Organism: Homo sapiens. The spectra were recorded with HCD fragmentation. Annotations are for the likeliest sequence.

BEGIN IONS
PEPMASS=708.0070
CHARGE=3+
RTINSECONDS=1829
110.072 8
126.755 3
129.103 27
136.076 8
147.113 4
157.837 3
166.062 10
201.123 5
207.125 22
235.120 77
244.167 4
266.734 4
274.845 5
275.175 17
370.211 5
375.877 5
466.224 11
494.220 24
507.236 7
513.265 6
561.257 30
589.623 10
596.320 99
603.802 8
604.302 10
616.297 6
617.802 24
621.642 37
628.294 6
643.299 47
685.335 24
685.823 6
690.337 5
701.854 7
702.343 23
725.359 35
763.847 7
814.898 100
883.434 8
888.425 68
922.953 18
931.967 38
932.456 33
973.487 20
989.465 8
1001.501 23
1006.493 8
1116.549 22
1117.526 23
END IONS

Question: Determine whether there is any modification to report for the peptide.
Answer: The answer is no.

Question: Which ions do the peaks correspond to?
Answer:
814.898: y15++
596.320: y6
235.120: internal PH
888.425: y8
931.967: y17++
621.642: y17+++
725.359: y7
561.257: b11++
129.103: y1-H2O
494.220: b5
617.802: b12++
702.343: precursor-NH3+++
1001.501: y9
207.125: internal PH-CO
1116.549: y10
922.953: y17-H2O++
275.175: y3
466.224: a5
989.465: b10-NH3
110.072: immonium H
883.434: y16++
1006.493: b10
136.076: immonium Y
763.847: b14++
701.854: y13++
628.294: internal PETGKD
513.265: internal PETGK
201.123: y2-NH3
690.337: b13-H2O++
147.113: y1

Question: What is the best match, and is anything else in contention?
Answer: AGMPHPETGKDLYEPSHGAK, probability 99%